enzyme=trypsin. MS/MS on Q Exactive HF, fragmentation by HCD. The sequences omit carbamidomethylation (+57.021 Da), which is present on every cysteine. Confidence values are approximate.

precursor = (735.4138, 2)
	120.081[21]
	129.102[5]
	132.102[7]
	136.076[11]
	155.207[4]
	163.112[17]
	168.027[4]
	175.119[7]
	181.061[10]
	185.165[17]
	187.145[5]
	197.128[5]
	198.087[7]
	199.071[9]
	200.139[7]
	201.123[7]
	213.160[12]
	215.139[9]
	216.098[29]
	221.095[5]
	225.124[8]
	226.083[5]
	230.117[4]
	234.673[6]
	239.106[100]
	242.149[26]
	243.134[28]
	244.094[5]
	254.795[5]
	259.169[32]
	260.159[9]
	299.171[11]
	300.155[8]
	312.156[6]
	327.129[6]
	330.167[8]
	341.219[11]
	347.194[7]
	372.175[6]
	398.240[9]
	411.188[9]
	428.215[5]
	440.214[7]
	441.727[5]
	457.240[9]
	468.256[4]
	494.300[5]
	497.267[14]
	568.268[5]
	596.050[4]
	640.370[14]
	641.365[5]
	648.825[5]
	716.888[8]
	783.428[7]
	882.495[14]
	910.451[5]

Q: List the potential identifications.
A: VLQGLEIELQSQL (prob. 0.99)

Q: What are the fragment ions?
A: 132.102 (y1) | 185.165 (a2) | 213.160 (b2) | 242.149 (y2-H2O) | 243.134 (y2-NH3) | 260.159 (y2) | 299.171 (int. LQG) | 300.155 (int. GLE) | 330.167 (y3-NH3) | 341.219 (b3) | 347.194 (y3) | 372.175 (int. EIE) | 398.240 (b4) | 428.215 (int. QGLE) | 457.240 (y4-H2O) | 494.300 (b5-NH3) | 640.370 (b6) | 882.495 (b8)